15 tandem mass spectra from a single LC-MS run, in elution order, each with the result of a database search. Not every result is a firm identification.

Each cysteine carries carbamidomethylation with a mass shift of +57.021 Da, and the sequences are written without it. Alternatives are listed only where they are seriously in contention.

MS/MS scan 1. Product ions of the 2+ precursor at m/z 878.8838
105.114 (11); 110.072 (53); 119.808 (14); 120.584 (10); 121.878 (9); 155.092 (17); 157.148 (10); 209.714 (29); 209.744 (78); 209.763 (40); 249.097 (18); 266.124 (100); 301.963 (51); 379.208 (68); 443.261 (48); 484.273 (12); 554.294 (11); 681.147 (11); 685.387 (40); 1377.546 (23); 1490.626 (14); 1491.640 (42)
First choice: HQIESDSSSAYGDGFR at M+1, 60%; else anything else, 40%
Ions assigned: 1490.626 (y14+), 266.124 (b2+ +HQ), 379.208 (b3+ +I), 1377.546 (b13+), 249.097 (b2-NH3+), 110.072 (Imm-H), 1491.640 (y14+ M+1)

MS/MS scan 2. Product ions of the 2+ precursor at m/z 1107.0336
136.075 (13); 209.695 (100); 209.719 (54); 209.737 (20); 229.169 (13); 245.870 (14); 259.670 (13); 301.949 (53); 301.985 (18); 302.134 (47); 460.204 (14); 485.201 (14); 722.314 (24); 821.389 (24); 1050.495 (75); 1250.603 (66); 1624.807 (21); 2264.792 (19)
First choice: TAEASQSSSLTVTQVEEETSK at M+1, 90%
Formula: C89H150N24O41
Calculated mass: 2211.0390 Da
Residues whose order the peaks leave open: T1-E3, A4-S5, S7-L10, T11-V12, T13-Q14, E16-K21
Ions assigned: 722.314 (y6+), 821.389 (y7+ +V), 1050.495 (y9+ +TQ), 1250.603 (y11+ +TV), 1624.807 (y15+), 302.134 (b3+ +TAE), 460.204 (b5+ +AS)

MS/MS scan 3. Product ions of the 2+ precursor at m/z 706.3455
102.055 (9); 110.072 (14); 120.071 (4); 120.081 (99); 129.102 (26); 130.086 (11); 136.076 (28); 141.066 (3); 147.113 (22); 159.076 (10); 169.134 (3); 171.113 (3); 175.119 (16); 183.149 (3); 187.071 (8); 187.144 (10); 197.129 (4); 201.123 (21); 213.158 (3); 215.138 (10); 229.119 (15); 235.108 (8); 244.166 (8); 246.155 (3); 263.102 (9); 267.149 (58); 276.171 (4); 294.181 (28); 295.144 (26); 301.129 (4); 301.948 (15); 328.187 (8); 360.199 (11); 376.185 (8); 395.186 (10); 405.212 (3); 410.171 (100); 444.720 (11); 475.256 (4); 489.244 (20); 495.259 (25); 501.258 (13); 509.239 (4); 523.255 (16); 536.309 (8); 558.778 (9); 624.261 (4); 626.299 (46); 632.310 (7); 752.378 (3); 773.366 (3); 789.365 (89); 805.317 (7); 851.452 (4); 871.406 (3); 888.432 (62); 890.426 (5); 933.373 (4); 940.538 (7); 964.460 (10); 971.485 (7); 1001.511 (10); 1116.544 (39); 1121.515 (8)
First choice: FFDIVYHENAR at M+1, 99%
Formula: C66H91N17O18
Calculated mass: 1409.6728 Da
Residues whose order the peaks leave open: none
Ions assigned: 175.119 (y1+ +R), 246.155 (y2+ +A), 360.199 (y3+ +N), 489.244 (y4+ +E), 626.299 (y5+ +H), 789.365 (y6+ +Y), 395.186 (y6++), 888.432 (y7+ +V), 444.720 (y7++), 1001.511 (y8+ +I), 501.258 (y8++), 1116.544 (y9+ +D), 558.778 (y9++), 632.310 (y10++ +F), 295.144 (b2+ +FF), 410.171 (b3+ +D), 523.255 (b4+ +I), 871.406 (y7-NH3+), 267.149 (a2+), 495.259 (a4+), 201.123 (int DI-CO), 213.158 (int IV), 229.119 (int DI), 235.108 (int FD-CO), 263.102 (int FD), 301.129 (int YH), 328.187 (int DIV), 376.185 (int FDI), 475.256 (int FDIV), 102.055 (Imm-E), 110.072 (Imm-H), 120.081 (Imm-F), 136.076 (Imm-Y)

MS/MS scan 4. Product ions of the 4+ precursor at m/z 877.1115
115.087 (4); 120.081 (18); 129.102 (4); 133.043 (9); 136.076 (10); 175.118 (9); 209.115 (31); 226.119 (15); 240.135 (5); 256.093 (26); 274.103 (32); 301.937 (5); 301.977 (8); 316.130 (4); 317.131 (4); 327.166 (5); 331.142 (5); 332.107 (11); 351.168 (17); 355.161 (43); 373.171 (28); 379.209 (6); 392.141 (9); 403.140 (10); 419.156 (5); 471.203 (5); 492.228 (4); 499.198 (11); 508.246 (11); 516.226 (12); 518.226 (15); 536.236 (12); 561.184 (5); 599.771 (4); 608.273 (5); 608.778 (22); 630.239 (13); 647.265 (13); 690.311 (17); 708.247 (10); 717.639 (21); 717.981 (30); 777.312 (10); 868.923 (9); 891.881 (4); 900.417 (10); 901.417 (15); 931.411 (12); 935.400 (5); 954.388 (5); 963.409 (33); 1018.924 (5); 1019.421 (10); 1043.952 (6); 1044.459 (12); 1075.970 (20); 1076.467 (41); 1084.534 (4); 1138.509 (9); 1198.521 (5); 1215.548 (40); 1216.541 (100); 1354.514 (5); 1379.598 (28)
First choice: IGCNAMFTDDDNPQGSCQFHASGPFFHDGM[+15.9949]K at M+1, 55%; else anything else, 45%
Ions assigned: 351.168 (y3+ +GM[+15.9949]K), 1138.509 (y10+), 963.409 (y17++), 1075.970 (y19++ +PQ), 717.639 (y19+++), 331.142 (b3+ +IGC), 516.226 (b5+ +NA), 647.265 (b6+ +M), 1354.514 (b12+), 129.102 (y1-H2O+), 931.411 (y17-CH4SO++), 954.388 (y17-H2O++), 1018.924 (y18-NH3++), 499.198 (b5-NH3+), 630.239 (b6-NH3+), 777.312 (b7-NH3+), 317.131 (int NAM), 332.107 (int TDD), 403.140 (int GCNA), 120.081 (Imm-F), 133.043 (Imm-C(cam)), 1019.421 (y18-NH3++ M+1), 1076.467 (y19++ M+1)

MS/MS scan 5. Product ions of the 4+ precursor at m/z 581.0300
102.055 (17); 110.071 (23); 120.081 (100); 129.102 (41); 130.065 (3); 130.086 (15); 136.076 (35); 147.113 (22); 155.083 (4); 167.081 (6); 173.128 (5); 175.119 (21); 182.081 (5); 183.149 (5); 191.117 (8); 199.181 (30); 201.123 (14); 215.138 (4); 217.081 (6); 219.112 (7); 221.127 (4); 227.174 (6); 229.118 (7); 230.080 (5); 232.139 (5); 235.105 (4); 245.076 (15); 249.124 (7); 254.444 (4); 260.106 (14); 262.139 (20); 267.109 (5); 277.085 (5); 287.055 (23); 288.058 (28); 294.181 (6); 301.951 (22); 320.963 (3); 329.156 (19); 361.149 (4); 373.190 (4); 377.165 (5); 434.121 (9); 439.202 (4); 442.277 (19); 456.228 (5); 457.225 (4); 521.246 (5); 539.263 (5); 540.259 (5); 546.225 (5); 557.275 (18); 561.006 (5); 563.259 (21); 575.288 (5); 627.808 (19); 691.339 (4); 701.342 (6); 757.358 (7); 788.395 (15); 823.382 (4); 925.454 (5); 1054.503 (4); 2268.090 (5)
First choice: QMLTTVDEFTVEHPWKDDK at M+2, 99%
Formula: C103H155N25O34S
Calculated mass: 2318.0889 Da
Residues whose order the peaks leave open: Q1-M2, D7-E8, T10-V11, W15-K16
Ions assigned: 147.113 (y1+ +K), 262.139 (y2+ +D), 377.165 (y3+ +D), 691.339 (y5+ +WK), 788.395 (y6+ +P), 925.454 (y7+ +H), 1054.503 (y8+ +E), 627.808 (y10++ +TV), 701.342 (y11++ +F), 823.382 (y13++ +DE), 260.106 (b2+ +QM), 373.190 (b3+ +L), 575.288 (b5+ +TT), 129.102 (y1-H2O+), 130.086 (y1-NH3+), 456.228 (b4-H2O+), 557.275 (b5-H2O+), 757.358 (b13-H2O++), 102.055 (Imm-E), 110.071 (Imm-H), 120.081 (Imm-F)

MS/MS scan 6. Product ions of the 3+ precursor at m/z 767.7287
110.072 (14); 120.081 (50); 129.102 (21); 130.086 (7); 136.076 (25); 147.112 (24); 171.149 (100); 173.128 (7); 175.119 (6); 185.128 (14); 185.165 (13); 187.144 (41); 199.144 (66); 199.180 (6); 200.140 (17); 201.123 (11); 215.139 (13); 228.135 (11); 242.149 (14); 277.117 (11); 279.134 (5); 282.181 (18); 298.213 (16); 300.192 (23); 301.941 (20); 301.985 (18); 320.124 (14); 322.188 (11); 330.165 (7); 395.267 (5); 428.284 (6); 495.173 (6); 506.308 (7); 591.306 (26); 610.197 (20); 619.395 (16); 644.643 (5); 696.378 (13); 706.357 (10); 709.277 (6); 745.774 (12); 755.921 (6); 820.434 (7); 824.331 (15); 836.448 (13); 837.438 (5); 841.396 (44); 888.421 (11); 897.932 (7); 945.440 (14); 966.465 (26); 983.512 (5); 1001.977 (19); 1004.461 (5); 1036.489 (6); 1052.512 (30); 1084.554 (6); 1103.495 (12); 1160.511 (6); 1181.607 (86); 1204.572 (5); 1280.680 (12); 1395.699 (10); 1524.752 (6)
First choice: LALAHLPEEERTEDAFVGFR at M+1, 90%
Formula: C103H158N28O32
Calculated mass: 2299.1597 Da
Residues whose order the peaks leave open: L1-A2, P7-D14, A15-G18
Ions assigned: 175.119 (y1+ +R), 322.188 (y2+ +F), 696.378 (y6+), 841.396 (y14++), 897.932 (y15++ +L), 966.465 (y16++ +H), 1001.977 (y17++ +A), 185.128 (b2+ +LA), 298.213 (b3+ +L), 506.308 (b5+ +AH), 619.395 (b6+ +L), 110.072 (Imm-H), 120.081 (Imm-F)

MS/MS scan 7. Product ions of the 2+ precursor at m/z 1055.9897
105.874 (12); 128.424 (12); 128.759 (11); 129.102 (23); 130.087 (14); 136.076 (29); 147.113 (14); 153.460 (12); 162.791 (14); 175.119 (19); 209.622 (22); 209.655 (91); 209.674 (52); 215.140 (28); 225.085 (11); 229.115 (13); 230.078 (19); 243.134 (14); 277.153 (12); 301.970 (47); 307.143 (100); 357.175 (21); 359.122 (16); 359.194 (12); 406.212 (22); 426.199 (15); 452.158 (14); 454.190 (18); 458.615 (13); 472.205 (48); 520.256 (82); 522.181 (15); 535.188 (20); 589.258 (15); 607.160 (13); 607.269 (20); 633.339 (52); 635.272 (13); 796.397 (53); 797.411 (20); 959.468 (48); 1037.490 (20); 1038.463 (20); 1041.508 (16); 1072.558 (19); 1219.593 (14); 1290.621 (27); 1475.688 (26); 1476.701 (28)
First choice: LGADDYGQAM[+15.9949]LYYLNVCK at M+1, 99%
Formula: C93H140N22O30S2
Calculated mass: 2108.9547 Da
Residues whose order the peaks leave open: L1-D4, G7-Q8
Ions assigned: 147.113 (y1+ +K), 307.143 (y2+ +C), 406.212 (y3+ +V), 520.256 (y4+ +N), 633.339 (y5+ +L), 796.397 (y6+ +Y), 959.468 (y7+ +Y), 1072.558 (y8+ +L), 1219.593 (y9+ +M[+15.9949]), 1290.621 (y10+ +A), 1475.688 (y12+ +GQ), 357.175 (b4+), 472.205 (b5+ +D), 635.272 (b6+ +Y), 129.102 (y1-H2O+), 130.087 (y1-NH3+), 454.190 (b5-H2O+), 607.269 (a6+), 277.153 (int LY), 359.122 (int GADD), 136.076 (Imm-Y), 1476.701 (y12+ M+1)

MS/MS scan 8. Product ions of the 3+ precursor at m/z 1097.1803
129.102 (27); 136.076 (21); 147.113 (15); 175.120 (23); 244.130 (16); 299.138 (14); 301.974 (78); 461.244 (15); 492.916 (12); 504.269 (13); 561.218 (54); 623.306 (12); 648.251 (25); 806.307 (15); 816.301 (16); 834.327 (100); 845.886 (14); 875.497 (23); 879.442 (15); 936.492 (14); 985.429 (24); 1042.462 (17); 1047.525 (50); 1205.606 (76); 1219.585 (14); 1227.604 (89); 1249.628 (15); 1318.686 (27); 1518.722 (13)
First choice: SDDKDSWPGQWDISSAGHISAGDTSLLSAQR at M+2, 90%
Formula: C139H211N41O52
Calculated mass: 3286.5127 Da
Residues whose order the peaks leave open: S1-D5, P8-I13, S14-H18, S20-A21, G22-D23, T24-L27, S28-Q30
Ions assigned: 175.120 (y1+ +R), 461.244 (y4+ +SAQ), 875.497 (y8+), 1047.525 (y10+ +GD), 1205.606 (y12+ +SA), 1318.686 (y13+ +I), 879.442 (y18++), 1227.604 (y24++), 561.218 (b5+), 648.251 (b6+ +S), 834.327 (b7+ +W), 985.429 (b18++), 816.301 (b7-H2O+), 244.130 (int DK)

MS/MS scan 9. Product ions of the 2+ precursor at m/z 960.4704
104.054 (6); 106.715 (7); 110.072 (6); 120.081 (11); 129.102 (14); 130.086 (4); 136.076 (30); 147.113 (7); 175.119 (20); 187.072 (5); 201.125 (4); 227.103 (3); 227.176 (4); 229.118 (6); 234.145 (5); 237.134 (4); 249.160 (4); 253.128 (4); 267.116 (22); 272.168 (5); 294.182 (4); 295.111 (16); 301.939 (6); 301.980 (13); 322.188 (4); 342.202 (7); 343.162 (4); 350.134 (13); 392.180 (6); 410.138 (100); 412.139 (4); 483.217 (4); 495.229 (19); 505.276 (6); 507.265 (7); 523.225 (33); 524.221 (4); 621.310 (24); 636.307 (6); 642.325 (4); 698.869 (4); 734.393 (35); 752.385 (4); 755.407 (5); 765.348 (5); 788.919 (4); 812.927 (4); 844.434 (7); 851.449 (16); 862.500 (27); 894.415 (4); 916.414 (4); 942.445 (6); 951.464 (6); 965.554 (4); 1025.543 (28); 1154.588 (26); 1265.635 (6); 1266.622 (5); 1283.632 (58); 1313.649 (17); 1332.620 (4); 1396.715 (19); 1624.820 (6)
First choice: MYDLIEEYKLNGQFR at M+1, 99%
Formula: C87H131N21O26S
Calculated mass: 1917.9295 Da
Residues whose order the peaks leave open: M1-Y2, G12-Q13
Ions assigned: 175.119 (y1+ +R), 322.188 (y2+ +F), 507.265 (y4+ +GQ), 621.310 (y5+ +N), 734.393 (y6+ +L), 862.500 (y7+ +K), 1025.543 (y8+ +Y), 1154.588 (y9+ +E), 1283.632 (y10+ +E), 642.325 (y10++), 1396.715 (y11+ +I), 698.869 (y11++), 755.407 (y12++ +L), 1624.820 (y13+ +D), 812.927 (y13++), 295.111 (b2+ +MY), 410.138 (b3+ +D), 523.225 (b4+ +L), 636.307 (b5+ +I), 765.348 (b6+ +E), 1265.635 (y10-H2O+), 1266.622 (y10-NH3+), 267.116 (a2+), 495.229 (a4+), 951.464 (p-NH3++), 201.125 (int DL-CO), 227.176 (int LI), 229.118 (int DL), 342.202 (int DLI), 392.180 (int YDL), 104.054 (Imm-M), 120.081 (Imm-F), 136.076 (Imm-Y)

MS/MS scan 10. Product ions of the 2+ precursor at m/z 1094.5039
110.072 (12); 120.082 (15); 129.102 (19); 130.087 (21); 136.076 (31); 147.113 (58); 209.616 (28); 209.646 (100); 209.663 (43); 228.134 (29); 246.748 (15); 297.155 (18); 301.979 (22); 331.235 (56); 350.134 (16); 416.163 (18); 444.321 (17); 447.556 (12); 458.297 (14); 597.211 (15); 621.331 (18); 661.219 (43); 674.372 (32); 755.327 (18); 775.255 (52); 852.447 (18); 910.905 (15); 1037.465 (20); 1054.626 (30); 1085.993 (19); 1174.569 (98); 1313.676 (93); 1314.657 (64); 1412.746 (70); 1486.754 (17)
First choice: NPGM[+15.9949]EDDPTCGPIIDDIAIK at M+1, 85%; else anything else, 15%
Formula: C91H147N23O35S2
Calculated mass: 2185.9871 Da
Residues whose order the peaks leave open: N1-M4, E5-D7, P8-C10, G11-I14, A18-I19
Ions assigned: 147.113 (y1+ +K), 331.235 (y3+ +AI), 444.321 (y4+ +I), 674.372 (y6+ +DD), 1054.626 (y10+), 1412.746 (y13+ +PTC), 416.163 (b4+), 775.255 (b7+ +EDD), 129.102 (y1-H2O+), 130.087 (y1-NH3+), 661.219 (int PGM[+15.9949]EDD)

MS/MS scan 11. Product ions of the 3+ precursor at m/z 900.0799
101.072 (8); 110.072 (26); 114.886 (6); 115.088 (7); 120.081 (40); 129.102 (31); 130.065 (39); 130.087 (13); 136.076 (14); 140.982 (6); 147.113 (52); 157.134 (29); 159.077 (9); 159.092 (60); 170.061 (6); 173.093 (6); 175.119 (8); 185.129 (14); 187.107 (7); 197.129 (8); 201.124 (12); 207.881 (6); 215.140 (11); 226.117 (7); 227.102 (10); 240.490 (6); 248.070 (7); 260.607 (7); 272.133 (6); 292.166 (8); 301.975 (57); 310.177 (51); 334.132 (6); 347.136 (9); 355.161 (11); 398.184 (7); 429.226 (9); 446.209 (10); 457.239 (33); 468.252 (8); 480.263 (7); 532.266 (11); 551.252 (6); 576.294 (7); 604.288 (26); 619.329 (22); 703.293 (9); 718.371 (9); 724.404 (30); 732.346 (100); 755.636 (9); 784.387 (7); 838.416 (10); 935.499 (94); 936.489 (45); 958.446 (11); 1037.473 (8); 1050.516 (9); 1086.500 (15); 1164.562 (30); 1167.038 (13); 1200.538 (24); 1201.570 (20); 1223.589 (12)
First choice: TAFHFQPEQNWM[+15.9949]NDPNGPLFYK at M+1, 90%; else TAFHFQPEQNW[+15.9949]MNDPNGPLFYK at M+1, 10%
These differ only in where the modification sits.
Formula: C125H169N31O35S
Calculated mass: 2696.2118 Da
Residues whose order the peaks leave open: T1-A2, F3-F5, P7-E8, W11-M12, P15-N16, G17-L19
Ions assigned for the first candidate: 147.113 (y1+ +K), 310.177 (y2+ +Y), 457.239 (y3+ +F), 724.404 (y6+ +GPL), 935.499 (y8+ +PN), 468.252 (y8++), 1050.516 (y9+ +D), 1164.562 (y10+ +N), 173.093 (b2+ +TA), 604.288 (b5+ +FHF), 732.346 (b6+ +Q), 958.446 (b8+ +PE), 1086.500 (b9+ +Q), 1200.538 (b10+ +N), 129.102 (y1-H2O+), 130.087 (y1-NH3+), 292.166 (a3+), 576.294 (a5+), 226.117 (int QP), 227.102 (int PE), 355.161 (int QPE), 101.072 (Imm-Q), 110.072 (Imm-H), 120.081 (Imm-F), 136.076 (Imm-Y), 159.092 (Imm-W)

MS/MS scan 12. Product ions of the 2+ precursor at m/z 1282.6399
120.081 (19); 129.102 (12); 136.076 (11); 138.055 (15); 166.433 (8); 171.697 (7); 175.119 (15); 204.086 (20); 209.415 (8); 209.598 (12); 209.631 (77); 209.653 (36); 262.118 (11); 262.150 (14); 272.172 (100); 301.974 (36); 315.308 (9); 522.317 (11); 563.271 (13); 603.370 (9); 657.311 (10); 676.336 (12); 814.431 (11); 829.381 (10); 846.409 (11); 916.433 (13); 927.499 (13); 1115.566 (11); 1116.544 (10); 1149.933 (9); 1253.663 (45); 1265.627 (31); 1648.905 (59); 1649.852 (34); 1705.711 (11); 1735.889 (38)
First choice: YWMSFLSPLGQPTQIEYHIPR at M+1, 90%
Formula: C121H175N29O31S
Calculated mass: 2562.2730 Da
Residues whose order the peaks leave open: Y1-L6, P8-Q11, P12-Q14, E16-Y17, H18-I19
Ions assigned: 175.119 (y1+ +R), 272.172 (y2+ +P), 522.317 (y4+ +HI), 814.431 (y6+ +EY), 927.499 (y7+ +I), 1253.663 (y10+ +PTQ), 1648.905 (y14+), 1735.889 (y15+ +S), 120.081 (Imm-F), 136.076 (Imm-Y)

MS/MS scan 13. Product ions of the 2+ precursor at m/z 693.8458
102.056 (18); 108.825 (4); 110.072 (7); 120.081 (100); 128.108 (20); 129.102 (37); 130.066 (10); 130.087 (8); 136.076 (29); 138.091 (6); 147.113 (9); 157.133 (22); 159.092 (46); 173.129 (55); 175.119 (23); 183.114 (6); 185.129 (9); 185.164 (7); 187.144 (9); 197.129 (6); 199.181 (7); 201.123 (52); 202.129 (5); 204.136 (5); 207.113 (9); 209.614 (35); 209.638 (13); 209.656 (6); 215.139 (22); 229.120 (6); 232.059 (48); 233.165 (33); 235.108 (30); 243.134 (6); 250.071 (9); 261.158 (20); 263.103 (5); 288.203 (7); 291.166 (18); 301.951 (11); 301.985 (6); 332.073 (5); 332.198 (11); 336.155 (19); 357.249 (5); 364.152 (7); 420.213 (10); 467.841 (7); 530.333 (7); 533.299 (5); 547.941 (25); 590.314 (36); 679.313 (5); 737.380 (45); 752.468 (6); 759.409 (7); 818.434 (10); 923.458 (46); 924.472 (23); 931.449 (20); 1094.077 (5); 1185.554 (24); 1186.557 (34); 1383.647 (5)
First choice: VTDFWFGLESGK at M+1, 99%
Formula: C66H92N14O19
Calculated mass: 1384.6663 Da
Residues whose order the peaks leave open: V1-T2, D3-F4
Ions assigned: 147.113 (y1+ +K), 204.136 (y2+ +G), 291.166 (y3+ +S), 420.213 (y4+ +E), 533.299 (y5+ +L), 590.314 (y6+ +G), 737.380 (y7+ +F), 923.458 (y8+ +W), 1185.554 (y10+ +DF), 201.123 (b2+ +VT), 129.102 (y1-H2O+), 130.087 (y1-NH3+), 183.114 (b2-H2O+), 173.129 (a2+), 215.139 (int LE-CO), 235.108 (int DF-CO), 243.134 (int LE), 263.103 (int DF), 364.152 (int TDF), 102.056 (Imm-E), 120.081 (Imm-F), 159.092 (Imm-W), 1186.557 (y10+ M+1)

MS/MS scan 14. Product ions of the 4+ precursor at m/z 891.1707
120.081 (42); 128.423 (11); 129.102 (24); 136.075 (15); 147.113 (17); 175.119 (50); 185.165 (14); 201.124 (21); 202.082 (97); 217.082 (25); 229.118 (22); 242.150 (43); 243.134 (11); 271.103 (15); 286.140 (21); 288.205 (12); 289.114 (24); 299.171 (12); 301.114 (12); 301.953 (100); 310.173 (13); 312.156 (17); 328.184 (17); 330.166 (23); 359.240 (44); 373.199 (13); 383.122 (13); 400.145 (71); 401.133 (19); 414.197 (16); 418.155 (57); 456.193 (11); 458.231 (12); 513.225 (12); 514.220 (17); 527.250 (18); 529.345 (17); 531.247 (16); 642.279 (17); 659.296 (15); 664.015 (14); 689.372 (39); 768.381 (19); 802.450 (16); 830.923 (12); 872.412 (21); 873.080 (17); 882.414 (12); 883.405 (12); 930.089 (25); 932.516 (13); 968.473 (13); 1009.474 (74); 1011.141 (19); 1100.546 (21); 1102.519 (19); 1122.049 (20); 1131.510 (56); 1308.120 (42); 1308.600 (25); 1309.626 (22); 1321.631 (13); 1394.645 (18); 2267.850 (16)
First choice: SNSELGAIGDPSAVGPMHDQMHNLQMLEAAFYK at M+3, 55%; else SNSELGAIGDPSAVGPMHDQMHN[+0.9840]LQMLEAAFYK at M+2, 25%; else SNSELGAIGDPSAVGPMHDQ[+0.9840]MHNLQMLEAAFYK at M+2, 5%
Deamidation and a 13C precursor both add about 1 Da.
Ions assigned for the first candidate: 147.113 (y1+ +K), 310.173 (y2+ +Y), 1100.546 (y9+), 1102.519 (y18++), 1308.120 (y23++), 872.412 (y23+++), 202.082 (b2+ +SN), 289.114 (b3+ +S), 418.155 (b4+ +E), 531.247 (b5+ +L), 659.296 (b7+ +GA), 1011.141 (b29+++), 129.102 (y1-H2O+), 271.103 (b3-H2O+), 400.145 (b4-H2O+), 401.133 (b4-NH3+), 513.225 (b5-H2O+), 514.220 (b5-NH3+), 642.279 (b7-NH3+), 242.150 (int LGA), 286.140 (int IGD), 299.171 (int GAIG), 312.156 (int SEL-H2O), 330.166 (int SEL), 120.081 (Imm-F), 136.075 (Imm-Y)

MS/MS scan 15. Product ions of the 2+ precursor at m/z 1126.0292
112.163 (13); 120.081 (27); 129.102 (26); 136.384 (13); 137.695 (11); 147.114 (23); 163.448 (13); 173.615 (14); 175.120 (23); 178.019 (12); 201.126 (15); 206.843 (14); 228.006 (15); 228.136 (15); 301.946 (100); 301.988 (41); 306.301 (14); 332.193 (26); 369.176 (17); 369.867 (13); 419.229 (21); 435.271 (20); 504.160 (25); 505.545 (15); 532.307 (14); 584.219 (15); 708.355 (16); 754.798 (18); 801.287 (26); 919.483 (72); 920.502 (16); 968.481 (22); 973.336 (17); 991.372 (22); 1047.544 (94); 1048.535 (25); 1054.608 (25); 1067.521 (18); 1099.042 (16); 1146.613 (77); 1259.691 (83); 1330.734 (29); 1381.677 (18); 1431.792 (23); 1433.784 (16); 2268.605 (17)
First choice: DDSADWETALVQTATNLSGQK at M+1, 99%
Formula: C94H148N26O38
Calculated mass: 2249.0448 Da
Residues whose order the peaks leave open: D1-D5, W6-E7, T13-N16, G19-Q20
Ions assigned: 147.114 (y1+ +K), 332.193 (y3+ +GQ), 419.229 (y4+ +S), 532.307 (y5+ +L), 919.483 (y9+), 1047.544 (y10+ +Q), 1146.613 (y11+ +V), 1259.691 (y12+ +L), 1330.734 (y13+ +A), 1431.792 (y14+ +T), 504.160 (b5+), 991.372 (b9+), 129.102 (y1-H2O+), 973.336 (b9-H2O+), 228.136 (int VQ)

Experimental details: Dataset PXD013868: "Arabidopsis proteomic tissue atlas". Biological source: Arabidopsis thaliana. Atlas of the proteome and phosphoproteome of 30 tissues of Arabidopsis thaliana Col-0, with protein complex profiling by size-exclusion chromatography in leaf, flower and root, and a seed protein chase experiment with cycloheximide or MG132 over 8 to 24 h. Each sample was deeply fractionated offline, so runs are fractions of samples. Experimental condition: strain: Columbia-0; genotype: wild type. Digestion enzyme: trypsin. Recorded with HCD fragmentation (instrument: Q Exactive HF).